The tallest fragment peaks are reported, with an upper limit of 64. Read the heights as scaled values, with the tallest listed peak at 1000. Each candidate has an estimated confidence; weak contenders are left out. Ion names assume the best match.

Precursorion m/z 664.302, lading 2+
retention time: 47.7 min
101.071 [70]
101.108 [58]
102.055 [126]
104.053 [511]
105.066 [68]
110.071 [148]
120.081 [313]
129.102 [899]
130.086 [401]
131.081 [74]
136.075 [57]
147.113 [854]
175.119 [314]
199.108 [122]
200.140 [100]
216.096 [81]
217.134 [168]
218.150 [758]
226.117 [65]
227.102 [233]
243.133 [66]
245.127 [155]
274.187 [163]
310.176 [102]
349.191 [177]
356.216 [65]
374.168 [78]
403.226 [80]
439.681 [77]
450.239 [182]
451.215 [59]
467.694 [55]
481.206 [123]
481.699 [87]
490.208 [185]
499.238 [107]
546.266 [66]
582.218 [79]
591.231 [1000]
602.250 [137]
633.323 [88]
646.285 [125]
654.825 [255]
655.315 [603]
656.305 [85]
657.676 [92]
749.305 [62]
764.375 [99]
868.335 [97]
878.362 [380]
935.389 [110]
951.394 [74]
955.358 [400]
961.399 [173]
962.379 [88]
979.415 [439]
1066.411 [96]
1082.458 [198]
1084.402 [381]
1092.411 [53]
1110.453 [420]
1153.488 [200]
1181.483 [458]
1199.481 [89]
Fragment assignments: 147.11: y(1) +K; 218.15: y(2) +A; 349.19: y(3) +M; 450.24: y(4) +T; 499.24: y(8)²⁺; 216.10: b(2) +SQ; 602.25: b(5) +DRD; 878.36: b(7) +FE; 439.68: b(7)²⁺; 979.42: b(8) +T; 490.21: b(8)²⁺; 1110.45: b(9) +M; 1181.48: b(10) +A; 129.10: y(1)-H2O; 130.09: y(1)-NH3; 200.14: y(2)-H2O; 961.40: b(8)-H2O; 962.38: b(8)-NH3; 481.21: b(8)-H2O²⁺; 481.70: b(8)-NH3²⁺; 1082.46: a(9); 1153.49: a(10); 101.07: Q immonium; 101.11: K immonium; 102.06: E immonium; 104.05: M immonium; 120.08: F immonium
Interpretation: SQDRDFETMAK
Confidence: high
Molecular formula: C54H86N16O21S
Calculated monoisotopic mass: 1326.5874 Da
Intensity explained: 56%
Bond coverage: 7 of 10
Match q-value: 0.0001
Neutral mass: 1326.589 Da
Order taken from the database: S1-Q2, R4-D5, F6-E7

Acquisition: Organisms in this study: Homo sapiens and Mus musculus. Proteins were digested with trypsin. Instrument used: Q Exactive.